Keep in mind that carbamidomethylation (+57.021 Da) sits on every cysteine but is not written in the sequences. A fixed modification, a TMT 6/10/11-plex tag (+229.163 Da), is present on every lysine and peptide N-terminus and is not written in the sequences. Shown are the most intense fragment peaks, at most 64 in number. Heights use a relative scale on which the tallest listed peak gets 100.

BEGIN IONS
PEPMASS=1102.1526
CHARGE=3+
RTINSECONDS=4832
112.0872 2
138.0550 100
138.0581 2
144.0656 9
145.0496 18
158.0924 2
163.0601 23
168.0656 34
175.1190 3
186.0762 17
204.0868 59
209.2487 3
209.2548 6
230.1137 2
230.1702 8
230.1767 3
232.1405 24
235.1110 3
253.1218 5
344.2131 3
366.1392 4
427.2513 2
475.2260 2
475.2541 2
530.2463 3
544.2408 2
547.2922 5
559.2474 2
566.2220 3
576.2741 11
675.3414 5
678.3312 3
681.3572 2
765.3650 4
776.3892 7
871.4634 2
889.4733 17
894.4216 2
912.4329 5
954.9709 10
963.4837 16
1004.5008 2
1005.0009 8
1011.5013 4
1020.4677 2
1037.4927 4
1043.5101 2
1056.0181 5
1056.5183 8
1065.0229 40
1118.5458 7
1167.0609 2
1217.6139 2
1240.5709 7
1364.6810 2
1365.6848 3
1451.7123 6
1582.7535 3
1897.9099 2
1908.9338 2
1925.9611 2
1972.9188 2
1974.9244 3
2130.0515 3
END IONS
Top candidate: N[Glycan:HexNAc2Hex6]MSFVNDLTVTQDGR (90%)
Elemental formula: C130[13C]4H219N24[15N]O68S
Calculated mass: 3303.4273 Da
Protein match: Adipocyte plasma membrane-associated protein (APMAP, Q9HDC9)
Residues the ladder does not order: Q12-D13
Labelled peaks:
138.0550: ox HexNAc fragment
204.0868: ox HexNAc
1065.0229: Y1^2+
168.0656: ox HexNAc-2H2O
232.1405: y2
889.4733: y8
186.0762: ox HexNAc-H2O
963.4837: Y0^2+
576.2741: y5
144.0656: ox HexNAc fragment
230.1702: intact tag
776.3892: y7
1118.5458: y10
675.3414: y6
1037.4927: b7
366.1392: ox HexHexNAc
1582.7535: y14
344.2131: b1
175.1190: y1
1365.6848: y12 isotope
1004.5008: y9
1217.6139: y11
475.2260: y4
1925.9611: Y0
158.0924: y1-NH3
559.2474: y5-NH3
475.2541: b2
1364.6810: y12
1020.4677: b7-NH3
112.0872: imm(R-NH3)
230.1137: TQ internal
871.4634: y8-H2O

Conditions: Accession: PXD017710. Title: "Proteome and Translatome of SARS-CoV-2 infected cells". The analysed material came from Homo sapiens. Sample details: run type: fraction series; material: cells; fraction: 4. The protease here was trypsin. Acquired on Q Exactive HF with HCD.